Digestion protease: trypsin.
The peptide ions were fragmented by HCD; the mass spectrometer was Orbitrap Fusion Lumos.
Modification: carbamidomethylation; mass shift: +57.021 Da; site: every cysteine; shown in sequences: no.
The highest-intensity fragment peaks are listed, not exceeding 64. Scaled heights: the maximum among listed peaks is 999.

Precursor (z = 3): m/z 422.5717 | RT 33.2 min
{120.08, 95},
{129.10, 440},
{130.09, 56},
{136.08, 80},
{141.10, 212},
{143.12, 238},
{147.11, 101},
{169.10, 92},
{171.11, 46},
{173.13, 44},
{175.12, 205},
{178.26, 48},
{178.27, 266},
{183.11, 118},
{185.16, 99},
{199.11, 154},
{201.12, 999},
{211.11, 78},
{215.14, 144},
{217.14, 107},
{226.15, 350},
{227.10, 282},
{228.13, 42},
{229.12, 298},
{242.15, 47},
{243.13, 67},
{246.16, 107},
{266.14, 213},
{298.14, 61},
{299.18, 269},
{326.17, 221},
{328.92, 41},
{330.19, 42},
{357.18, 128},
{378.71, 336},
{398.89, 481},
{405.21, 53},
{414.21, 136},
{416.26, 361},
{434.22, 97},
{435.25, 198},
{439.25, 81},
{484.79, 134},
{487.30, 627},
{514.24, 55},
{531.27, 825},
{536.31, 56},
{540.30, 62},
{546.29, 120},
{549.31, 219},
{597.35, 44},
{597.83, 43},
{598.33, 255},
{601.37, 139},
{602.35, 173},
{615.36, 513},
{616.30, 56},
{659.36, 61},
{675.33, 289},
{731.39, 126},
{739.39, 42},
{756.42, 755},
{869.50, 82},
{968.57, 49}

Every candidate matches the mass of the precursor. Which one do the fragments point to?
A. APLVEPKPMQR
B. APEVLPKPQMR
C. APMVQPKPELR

B: APEVLPKPQMR.

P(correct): 99%
Peak assignments: a2+ 141.10, b2+ 169.10, y1+ 175.12, y4++ 266.14, b3+ 298.14, int(PEV) 326.17, y5++ 330.19, y6++ 378.71, y10+++ 398.89, y3+ 434.22, y7++ 435.25, int(PEVL) 439.25, y8++ 484.79, y4-NH3+ 514.24, y4+ 531.27, int(PEVLP) 536.31, y9-H2O++ 540.30, y9++ 549.31, y10++ 597.83, y5+ 659.36, y6-NH3+ 739.39, y6+ 756.42, y7+ 869.50, y8+ 968.57